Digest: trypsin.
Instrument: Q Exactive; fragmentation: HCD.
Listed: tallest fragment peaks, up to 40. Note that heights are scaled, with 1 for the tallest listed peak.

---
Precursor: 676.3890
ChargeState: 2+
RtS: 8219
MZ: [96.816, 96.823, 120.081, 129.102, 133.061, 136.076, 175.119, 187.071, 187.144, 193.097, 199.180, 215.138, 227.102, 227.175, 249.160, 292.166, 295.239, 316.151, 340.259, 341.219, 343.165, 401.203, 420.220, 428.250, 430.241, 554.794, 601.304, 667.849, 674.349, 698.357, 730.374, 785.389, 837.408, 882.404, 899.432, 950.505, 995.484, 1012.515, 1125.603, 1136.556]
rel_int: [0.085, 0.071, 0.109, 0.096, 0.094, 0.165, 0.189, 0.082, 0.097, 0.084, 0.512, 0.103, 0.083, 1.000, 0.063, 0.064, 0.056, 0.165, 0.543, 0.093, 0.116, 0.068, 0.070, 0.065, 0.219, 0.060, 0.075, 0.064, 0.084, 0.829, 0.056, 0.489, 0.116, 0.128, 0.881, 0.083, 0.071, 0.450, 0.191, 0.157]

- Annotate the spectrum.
  175.12 = y(1) +R, 430.24 = y(4) +PTG, 601.30 = y(6) +GN, 698.36 = y(7) +P, 785.39 = y(8) +S, 899.43 = y(9) +N, 1012.52 = y(10) +L, 1125.60 = y(11) +L, 227.18 = b(2) +LL, 340.26 = b(3) +L, 882.40 = y(9)-NH3, 995.48 = y(10)-NH3, 554.79 = y(11)-NH3++, 199.18 = a(2), 341.22 = internal-LLN, 428.25 = internal-LLNS

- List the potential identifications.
  LLLLNSPGNPTGR
Conf.: 99%